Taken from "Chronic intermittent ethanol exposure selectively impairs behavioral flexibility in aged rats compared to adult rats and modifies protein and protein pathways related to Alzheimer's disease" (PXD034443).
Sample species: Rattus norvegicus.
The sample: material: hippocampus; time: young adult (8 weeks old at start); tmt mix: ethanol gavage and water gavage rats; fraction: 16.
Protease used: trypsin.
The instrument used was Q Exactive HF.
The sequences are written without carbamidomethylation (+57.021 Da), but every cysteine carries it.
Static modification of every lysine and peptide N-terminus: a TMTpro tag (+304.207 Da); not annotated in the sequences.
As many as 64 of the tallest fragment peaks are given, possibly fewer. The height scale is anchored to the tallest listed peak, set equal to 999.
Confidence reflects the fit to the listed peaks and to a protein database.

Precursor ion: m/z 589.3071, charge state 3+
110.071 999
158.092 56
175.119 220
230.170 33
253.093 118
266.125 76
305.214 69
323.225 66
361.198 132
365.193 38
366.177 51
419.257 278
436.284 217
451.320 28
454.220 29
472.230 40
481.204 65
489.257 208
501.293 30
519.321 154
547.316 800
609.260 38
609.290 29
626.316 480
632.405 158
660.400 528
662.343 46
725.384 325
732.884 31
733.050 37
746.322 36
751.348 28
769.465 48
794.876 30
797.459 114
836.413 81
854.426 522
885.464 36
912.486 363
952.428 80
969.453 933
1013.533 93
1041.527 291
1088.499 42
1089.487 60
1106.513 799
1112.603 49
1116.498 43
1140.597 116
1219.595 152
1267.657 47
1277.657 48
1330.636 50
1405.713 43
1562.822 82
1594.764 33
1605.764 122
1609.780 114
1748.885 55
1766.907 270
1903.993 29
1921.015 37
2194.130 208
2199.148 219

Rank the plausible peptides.
NQLHDEVHQWR
Confidence in the match: 99%

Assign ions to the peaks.
175.119 (y1), 361.198 (y2), 489.257 (y3), 626.316 (y4), 725.384 (y5), 854.426 (y6), 969.453 (y7), 1106.513 (y8), 1219.595 (y9), 419.257 (b1), 547.316 (b2), 660.400 (b3), 797.459 (b4), 912.486 (b5), 1041.527 (b6), 1140.597 (b7), 1277.657 (b8), 1405.713 (b9), 158.092 (y1-NH3), 472.230 (y3-NH3), 609.290 (y4-NH3), 836.413 (y6-H2O), 952.428 (y7-NH3), 1088.499 (y8-H2O), 1089.487 (y8-NH3), 1330.636 (y10-NH3), 519.321 (a2), 632.405 (a3), 769.465 (a4), 1013.533 (a6), 1112.603 (a7), 253.093 (internal HD), 266.125 (internal HQ), 365.193 (internal VHQ), 366.177 (internal LHD), 481.204 (internal HDEV), 110.071 (imm(H)), 305.214 (cleaved tag)